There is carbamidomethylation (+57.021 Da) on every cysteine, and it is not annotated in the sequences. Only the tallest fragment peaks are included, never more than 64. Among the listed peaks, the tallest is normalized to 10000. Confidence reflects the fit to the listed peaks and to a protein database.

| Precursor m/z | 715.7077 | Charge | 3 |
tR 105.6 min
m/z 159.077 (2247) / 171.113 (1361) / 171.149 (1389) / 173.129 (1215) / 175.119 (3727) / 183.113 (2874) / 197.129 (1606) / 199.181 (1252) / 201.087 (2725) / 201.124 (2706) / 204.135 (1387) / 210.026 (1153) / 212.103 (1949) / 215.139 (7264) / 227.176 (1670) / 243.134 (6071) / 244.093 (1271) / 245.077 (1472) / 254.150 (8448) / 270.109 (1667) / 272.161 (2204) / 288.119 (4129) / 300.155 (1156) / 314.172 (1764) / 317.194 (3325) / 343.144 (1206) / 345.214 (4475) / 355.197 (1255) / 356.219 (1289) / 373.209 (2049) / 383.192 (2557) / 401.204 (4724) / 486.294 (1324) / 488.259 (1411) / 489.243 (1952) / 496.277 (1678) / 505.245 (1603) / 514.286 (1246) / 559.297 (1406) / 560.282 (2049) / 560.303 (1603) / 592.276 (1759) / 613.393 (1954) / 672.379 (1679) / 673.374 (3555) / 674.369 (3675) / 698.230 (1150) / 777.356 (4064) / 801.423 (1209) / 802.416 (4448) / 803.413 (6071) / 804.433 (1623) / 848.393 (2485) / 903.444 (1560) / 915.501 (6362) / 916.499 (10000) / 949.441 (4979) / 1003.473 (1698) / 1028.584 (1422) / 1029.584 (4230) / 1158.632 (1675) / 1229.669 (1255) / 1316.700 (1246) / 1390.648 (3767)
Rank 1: LEGTLLKPNMVTAGQSCPTK
Confidence: 99%
Mods: only the fixed ones
Monoisotopic mass: 2144.0970 Da
Matched intensity: 36%
Bonds covered: 11 of 19
Measured neutral mass: 2144.101 Da
Order not fixed by the main ion series: L1-E2, L6-K7, P8-V11, G14-Q15, P18-K20
Fragment assignments: 215.139: a2, 243.134: b2, 270.109: internal EGT-H2O, 272.161: a3, 288.119: internal EGT, 300.155: b3, 343.144: internal PNM, 345.214: y3, 373.209: a4, 383.192: b4-H2O, 401.204: b4, 486.294: a5, 496.277: b5-H2O, 505.245: y4, 514.286: b5, 592.276: y5, 777.356: y7, 848.393: y8, 949.441: y9, 1390.648: y13

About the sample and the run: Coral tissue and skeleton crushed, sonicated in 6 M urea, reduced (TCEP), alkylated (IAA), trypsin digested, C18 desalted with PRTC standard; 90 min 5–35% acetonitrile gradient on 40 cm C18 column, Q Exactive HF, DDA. Sample details: organism: Montipora capitata; material: coral tissue and skeletal matrix. The digest was prepared with trypsin. These are HCD spectra.